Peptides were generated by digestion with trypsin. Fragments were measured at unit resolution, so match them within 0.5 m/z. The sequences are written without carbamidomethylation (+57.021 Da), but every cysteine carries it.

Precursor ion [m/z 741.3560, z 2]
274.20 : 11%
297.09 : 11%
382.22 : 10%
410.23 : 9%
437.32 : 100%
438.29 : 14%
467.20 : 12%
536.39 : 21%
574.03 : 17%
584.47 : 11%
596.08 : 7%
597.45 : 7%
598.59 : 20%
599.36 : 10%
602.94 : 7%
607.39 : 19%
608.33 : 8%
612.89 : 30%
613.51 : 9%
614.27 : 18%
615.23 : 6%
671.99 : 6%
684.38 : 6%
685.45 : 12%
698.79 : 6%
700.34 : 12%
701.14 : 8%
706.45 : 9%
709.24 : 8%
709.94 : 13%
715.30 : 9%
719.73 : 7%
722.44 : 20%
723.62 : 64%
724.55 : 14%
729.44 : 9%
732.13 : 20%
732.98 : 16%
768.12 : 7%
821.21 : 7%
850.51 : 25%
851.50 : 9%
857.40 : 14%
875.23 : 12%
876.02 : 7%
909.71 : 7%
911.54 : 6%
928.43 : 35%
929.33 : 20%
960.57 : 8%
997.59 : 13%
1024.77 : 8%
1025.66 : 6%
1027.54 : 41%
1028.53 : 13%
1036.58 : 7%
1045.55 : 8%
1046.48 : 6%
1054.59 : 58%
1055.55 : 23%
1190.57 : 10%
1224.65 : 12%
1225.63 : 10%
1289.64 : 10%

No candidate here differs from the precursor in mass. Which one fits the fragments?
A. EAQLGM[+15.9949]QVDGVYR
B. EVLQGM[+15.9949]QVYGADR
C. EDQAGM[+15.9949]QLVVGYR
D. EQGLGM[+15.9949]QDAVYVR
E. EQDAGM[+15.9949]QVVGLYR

Answer: D, EQGLGM[+15.9949]QDAVYVR. Ion types: b and y; matched: 2 for A, 0 for B, 1 for C, 13 for D and 5 for E.

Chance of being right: 99%
Peak labels: y2 = 274.20, b3-18 = 297.09, b4-18 = 410.23, y3 = 437.32, y3+i = 438.29, b5-18 = 467.20, y4 = 536.39, y10(2+) = 584.47, y5 = 607.39, y5+i = 608.33, y11(2+) = 612.89, b6-18 = 614.27, y6 = 722.44, y7 = 850.51, y7+i = 851.50, b8-18 = 857.40, b9-18 = 928.43, b9-18+i = 929.33, y8 = 997.59, b10-18 = 1027.54, y9-18 = 1036.58, b10 = 1045.55, b10+i = 1046.48, y9 = 1054.59, y9+i = 1055.55, b11-18 = 1190.57, y11 = 1224.65, y11+i = 1225.63, b12-18 = 1289.64